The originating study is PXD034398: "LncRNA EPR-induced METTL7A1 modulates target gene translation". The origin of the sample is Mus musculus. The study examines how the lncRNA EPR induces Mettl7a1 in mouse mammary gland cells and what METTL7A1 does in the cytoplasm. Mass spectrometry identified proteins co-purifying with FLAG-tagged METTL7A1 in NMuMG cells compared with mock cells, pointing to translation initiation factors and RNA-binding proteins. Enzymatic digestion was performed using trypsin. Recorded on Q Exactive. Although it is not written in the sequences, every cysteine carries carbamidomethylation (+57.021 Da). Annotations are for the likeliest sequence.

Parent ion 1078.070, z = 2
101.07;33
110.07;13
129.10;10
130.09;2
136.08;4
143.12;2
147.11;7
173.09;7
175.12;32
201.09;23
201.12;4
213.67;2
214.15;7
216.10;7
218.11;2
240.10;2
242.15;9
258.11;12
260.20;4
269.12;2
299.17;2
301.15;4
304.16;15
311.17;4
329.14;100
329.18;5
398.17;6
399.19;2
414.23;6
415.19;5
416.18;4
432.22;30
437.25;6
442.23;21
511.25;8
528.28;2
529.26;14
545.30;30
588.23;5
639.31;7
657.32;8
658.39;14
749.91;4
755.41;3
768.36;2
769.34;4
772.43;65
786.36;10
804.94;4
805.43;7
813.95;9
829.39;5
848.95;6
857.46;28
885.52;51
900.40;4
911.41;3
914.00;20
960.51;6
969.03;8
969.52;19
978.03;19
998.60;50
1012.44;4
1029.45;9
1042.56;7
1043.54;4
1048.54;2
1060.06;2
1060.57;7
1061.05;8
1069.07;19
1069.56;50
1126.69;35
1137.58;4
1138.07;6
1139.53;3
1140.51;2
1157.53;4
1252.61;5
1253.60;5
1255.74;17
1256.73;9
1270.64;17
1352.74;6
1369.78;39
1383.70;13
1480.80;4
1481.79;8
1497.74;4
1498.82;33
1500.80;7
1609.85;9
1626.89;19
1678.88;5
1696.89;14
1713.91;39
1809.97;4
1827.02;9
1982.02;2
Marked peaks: 175.12 -> y1 +R, 304.16 -> y2 +E, 432.22 -> y3 +Q, 545.30 -> y4 +L, 658.39 -> y5 +L, 772.43 -> y6 +N, 885.52 -> y7 +I, 998.60 -> y8 +L, 1126.69 -> y9 +K, 1255.74 -> y10 +E, 1369.78 -> y11 +N, 1498.82 -> y12 +E, 749.91 -> y12(2+), 1626.89 -> y13 +Q, 813.95 -> y13(2+), 1713.91 -> y14 +S, 857.46 -> y14(2+), 914.00 -> y15(2+) +L, 978.03 -> y16(2+) +Q, 1042.56 -> y17(2+) +E, 201.09 -> b2 +AE, 329.14 -> b3 +Q, 442.23 -> b4 +L, 529.26 -> b5 +S, 657.32 -> b6 +Q, 786.36 -> b7 +E, 900.40 -> b8 +N, 1029.45 -> b9 +E, 1157.53 -> b10 +K, 1270.64 -> b11 +L, 1383.70 -> b12 +I, 1497.74 -> b13 +N, 415.19 -> y3-NH3, 528.28 -> y4-NH3, 755.41 -> y6-NH3, 1352.74 -> y11-NH3, 1480.80 -> y12-H2O, 1481.79 -> y12-NH3, 1609.85 -> y13-NH3, 804.94 -> y13-H2O(2+), 805.43 -> y13-NH3(2+), 1696.89 -> y14-NH3, 848.95 -> y14-NH3(2+), 1809.97 -> y15-NH3, 969.03 -> y16-H2O(2+), 969.52 -> y16-NH3(2+), 511.25 -> b5-H2O, 639.31 -> b6-H2O, 768.36 -> b7-H2O, 769.34 -> b7-NH3, 1139.53 -> b10-H2O, 1140.51 -> b10-NH3, 1252.61 -> b11-H2O, 1253.60 -> b11-NH3, 173.09 -> a2, 301.15 -> a3, 414.23 -> a4, 1069.07 -> parent-H2O(2+), 1069.56 -> parent-NH3(2+), 201.12 -> internal-LS, 214.15 -> internal-QL-CO, 216.10 -> internal-SQ, 240.10 -> internal-EQ-H2O, 242.15 -> internal-QL, 258.11 -> internal-EQ, 311.17 -> internal-QLS-H2O, 329.18 -> internal-QLS, 101.07 -> imm(Q)
What it could be: {"AEQLSQENEKLINLLQER": "secure, 99%"}
Calculated mass: 2154.1281 Da
Matched intensity: 87%
Backbone bonds with an ion: 17 of 17
Protein: Cytospin-B (Specc1, Q5SXY1)
Organism: Mus musculus
Precursor neutral mass: 2154.125 Da
Residues whose order the peaks leave open: none